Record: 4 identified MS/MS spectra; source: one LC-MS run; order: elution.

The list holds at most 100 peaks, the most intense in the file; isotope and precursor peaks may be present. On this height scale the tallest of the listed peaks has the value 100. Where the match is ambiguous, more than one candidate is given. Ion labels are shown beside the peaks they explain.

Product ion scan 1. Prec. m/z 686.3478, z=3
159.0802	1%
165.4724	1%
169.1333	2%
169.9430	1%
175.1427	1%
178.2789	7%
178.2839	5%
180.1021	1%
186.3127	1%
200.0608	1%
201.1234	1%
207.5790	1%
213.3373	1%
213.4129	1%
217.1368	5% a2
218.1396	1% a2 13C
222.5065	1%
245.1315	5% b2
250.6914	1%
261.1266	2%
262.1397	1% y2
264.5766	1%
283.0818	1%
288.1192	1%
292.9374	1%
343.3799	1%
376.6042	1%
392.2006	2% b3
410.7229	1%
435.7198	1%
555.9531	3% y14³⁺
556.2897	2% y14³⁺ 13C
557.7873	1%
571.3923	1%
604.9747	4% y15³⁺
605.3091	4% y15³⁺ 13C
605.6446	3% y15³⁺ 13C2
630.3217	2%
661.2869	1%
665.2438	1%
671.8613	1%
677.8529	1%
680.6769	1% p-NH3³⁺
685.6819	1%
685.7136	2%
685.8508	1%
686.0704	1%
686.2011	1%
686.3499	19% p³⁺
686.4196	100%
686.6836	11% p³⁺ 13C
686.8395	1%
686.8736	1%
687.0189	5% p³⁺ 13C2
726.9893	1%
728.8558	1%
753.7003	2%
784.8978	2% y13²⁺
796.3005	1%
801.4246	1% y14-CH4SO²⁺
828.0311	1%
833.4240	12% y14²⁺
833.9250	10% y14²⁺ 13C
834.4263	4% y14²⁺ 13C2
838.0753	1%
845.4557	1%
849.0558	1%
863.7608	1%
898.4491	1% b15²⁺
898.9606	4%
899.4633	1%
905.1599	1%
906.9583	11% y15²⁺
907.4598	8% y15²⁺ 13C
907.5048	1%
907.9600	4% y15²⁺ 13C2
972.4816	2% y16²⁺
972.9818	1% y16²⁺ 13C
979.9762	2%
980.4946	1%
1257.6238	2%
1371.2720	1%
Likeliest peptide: LMFPILM[Oxidation]LTAKDEEFDK
Probability: 90%
Chemical formula: C94H149N19O28S2; Precursor mass error: -2.2 ppm

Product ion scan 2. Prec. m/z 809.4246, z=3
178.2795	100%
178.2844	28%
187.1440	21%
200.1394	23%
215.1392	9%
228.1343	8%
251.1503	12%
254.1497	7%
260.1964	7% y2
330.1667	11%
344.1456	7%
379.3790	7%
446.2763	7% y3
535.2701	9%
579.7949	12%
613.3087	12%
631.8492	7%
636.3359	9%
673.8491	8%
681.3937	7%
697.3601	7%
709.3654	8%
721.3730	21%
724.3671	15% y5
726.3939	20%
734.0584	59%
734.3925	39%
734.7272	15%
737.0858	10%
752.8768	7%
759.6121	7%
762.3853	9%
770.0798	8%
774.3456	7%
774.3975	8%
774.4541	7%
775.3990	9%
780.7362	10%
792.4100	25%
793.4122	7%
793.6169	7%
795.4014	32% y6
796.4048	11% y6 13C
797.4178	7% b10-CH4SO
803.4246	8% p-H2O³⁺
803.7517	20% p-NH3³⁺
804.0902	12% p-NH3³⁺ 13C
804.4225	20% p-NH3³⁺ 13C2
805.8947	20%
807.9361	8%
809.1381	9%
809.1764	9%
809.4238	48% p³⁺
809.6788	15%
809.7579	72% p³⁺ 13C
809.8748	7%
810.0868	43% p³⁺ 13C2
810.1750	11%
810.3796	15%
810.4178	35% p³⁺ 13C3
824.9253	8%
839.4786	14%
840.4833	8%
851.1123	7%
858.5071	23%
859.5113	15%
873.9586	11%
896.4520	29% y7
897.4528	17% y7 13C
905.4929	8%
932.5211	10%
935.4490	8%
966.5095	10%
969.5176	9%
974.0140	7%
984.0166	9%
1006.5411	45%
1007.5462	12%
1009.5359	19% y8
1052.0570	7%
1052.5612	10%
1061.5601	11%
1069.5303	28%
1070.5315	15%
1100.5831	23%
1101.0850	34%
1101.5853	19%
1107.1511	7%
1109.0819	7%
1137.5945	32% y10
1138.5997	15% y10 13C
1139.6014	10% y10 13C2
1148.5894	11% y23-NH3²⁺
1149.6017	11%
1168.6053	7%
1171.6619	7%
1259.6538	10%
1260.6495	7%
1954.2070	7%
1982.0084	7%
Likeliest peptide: IGLAGTSM[Oxidation]GGITTLGALTAYDWIK
Probability: 90%
Chemical formula: C109H176N26O34S; Precursor mass error: -1.8 ppm

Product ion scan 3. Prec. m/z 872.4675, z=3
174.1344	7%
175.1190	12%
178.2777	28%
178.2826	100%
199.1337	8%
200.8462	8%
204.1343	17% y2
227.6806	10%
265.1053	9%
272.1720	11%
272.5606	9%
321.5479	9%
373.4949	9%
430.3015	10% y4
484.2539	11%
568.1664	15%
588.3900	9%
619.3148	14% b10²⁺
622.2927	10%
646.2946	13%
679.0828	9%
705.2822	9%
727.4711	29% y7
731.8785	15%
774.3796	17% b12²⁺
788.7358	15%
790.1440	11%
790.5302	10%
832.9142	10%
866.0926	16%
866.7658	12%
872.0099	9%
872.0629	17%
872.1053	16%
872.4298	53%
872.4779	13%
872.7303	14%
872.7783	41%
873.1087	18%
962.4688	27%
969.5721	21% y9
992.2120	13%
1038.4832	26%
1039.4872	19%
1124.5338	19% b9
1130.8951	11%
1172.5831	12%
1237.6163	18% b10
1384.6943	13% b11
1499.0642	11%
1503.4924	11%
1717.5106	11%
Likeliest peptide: HLDPEQQYLLFYVNQPSIIIGK
Probability: 90%
Chemical formula: C123H187N29O34; Precursor mass error: +0.4 ppm

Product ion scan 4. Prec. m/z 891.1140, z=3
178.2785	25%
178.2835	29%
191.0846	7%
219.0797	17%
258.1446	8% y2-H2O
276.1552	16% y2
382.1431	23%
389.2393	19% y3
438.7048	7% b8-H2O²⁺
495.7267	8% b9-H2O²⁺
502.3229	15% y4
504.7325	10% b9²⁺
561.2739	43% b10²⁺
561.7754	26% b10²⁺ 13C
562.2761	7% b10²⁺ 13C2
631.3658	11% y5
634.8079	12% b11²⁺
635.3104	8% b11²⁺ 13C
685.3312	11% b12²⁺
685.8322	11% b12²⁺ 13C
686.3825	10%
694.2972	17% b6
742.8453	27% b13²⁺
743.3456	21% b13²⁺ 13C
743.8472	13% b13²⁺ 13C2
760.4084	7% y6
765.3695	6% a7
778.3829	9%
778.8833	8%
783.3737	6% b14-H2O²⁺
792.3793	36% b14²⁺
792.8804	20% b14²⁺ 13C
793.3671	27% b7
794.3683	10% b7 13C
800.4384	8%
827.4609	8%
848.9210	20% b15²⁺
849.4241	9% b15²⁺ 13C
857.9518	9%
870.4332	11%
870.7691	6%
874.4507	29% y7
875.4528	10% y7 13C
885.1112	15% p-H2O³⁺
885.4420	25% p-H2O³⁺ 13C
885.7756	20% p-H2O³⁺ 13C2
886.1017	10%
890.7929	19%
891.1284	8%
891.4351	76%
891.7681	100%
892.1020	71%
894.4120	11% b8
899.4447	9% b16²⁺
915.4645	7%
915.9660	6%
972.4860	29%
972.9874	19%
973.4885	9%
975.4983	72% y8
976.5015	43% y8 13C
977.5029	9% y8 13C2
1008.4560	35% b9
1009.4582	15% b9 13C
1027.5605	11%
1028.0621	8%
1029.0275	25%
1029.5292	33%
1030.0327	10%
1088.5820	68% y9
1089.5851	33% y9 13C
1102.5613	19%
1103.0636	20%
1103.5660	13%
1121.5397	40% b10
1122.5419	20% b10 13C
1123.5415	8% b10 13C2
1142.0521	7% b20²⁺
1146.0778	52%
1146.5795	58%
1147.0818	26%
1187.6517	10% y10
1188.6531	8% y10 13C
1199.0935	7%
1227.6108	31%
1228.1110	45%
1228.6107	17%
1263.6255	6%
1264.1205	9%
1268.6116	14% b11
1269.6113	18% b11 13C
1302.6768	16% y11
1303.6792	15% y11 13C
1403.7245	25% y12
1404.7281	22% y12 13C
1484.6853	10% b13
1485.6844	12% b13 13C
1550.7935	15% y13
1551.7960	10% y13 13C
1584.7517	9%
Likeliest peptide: RDSFGMVTNLFTDVITNEELLEK
Probability: 99%
Chemical formula: C117H187N29O40S; Precursor mass error: -0.3 ppm

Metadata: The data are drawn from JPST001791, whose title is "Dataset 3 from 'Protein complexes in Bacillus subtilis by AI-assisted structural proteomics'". organism=Bacillus subtilis subsp. subtilis str. 168. Cells crosslinked in suspension with DSSO, lysed; soluble proteome fractionated by protein SEC into pools; tryptic digestion; crosslinked peptides enriched by SCX and separated by peptide SEC; Orbitrap Fusion Lumos or Q Exactive HF LC-MS/MS. The sample: strain: 168; material: cells, soluble proteome; treatment: in-cell crosslinking with DSSO; extract: crosslinked peptides enriched by cation exchange and size exclusion chromatography. Proteins were cut into peptides with trypsin. The measurements were made on Orbitrap Fusion Lumos.